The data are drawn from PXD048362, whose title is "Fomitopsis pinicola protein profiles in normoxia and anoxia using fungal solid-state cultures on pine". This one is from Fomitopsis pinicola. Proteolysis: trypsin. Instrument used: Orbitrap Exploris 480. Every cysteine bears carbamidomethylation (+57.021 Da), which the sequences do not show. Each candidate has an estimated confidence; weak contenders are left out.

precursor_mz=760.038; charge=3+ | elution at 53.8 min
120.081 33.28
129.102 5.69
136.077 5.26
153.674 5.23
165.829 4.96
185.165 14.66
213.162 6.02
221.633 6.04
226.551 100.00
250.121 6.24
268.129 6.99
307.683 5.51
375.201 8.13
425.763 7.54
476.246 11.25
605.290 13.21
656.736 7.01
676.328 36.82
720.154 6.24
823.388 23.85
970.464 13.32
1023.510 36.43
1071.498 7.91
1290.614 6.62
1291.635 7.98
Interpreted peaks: 375.20 = y4; 476.25 = y5 +T; 605.29 = y6 +E; 676.33 = y7 +A; 823.39 = y8 +F; 970.46 = y9 +F; 213.16 = b2 +LV; 1023.51 = b10; 129.10 = y1-H2O; 185.17 = a2; 120.08 = imm F
Candidate: LVNGPKPDSDPSTFFAETGNGK
How sure: 90%
Elemental formula: C100H152N26O35
Calculated monoisotopic mass: 2277.0913 Da
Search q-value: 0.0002